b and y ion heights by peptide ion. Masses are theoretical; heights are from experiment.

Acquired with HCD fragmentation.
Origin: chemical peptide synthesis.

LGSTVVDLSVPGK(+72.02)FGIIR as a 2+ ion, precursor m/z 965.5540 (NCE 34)
171.113	36	b2
175.119	107	y1
258.145	32	b3
288.203	32	y2
359.193	15	b4
458.261	48	b5
458.309	23	y4
557.329	13	b6
605.377	37	y5
672.356	63	b7
785.440	21	b8
786.461	13	y14^2
862.515	30	y7
959.567	999	y8
1058.636	173	y9
1145.668	376	y10
1258.752	230	y11
1373.779	381	y12
1472.847	279	y13
1571.916	31	y14

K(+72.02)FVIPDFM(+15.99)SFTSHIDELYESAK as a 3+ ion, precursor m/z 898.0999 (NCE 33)
147.113	95	y1
218.150	58	y2
305.182	202	y3
348.192	687	b2
434.225	113	y4
447.260	999	b3
560.344	57	b4
597.288	105	y5
710.372	51	y6
813.886	31	y14^2
839.415	68	y7
954.441	163	y8
960.938	77	y16^2
1018.451	41	y17^2
1066.978	303	y18^2
1123.520	33	y19^2
1204.584	111	y10
1291.616	116	y11
1392.664	124	y12
1539.733	56	y13
1626.765	64	y14

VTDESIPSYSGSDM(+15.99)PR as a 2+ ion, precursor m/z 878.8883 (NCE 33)
175.119	166	y1
201.123	108	b2
272.172	236	y2
316.150	61	b3
419.207	51	y3
445.193	56	b4
532.225	51	b5
556.737	38	y10^2
765.320	80	y7
928.383	53	y8
1015.415	36	y9
1112.468	999	y10
1225.552	54	y11
1312.584	26	y12

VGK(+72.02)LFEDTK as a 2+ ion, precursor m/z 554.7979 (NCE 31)
147.113	210	y1
157.097	614	b2
248.160	767	y2
320.153	2	y5^2
357.213	996	b3
363.187	222	y3
373.708	3	b6^2
376.695	2	y6^2
470.297	92	b4
476.753	107	y7^2
492.230	431	y4
617.366	35	b5
639.298	848	y5
746.408	2	b6
752.383	999	y6
861.435	20	b7
952.499	191	y7
1009.520	765	y8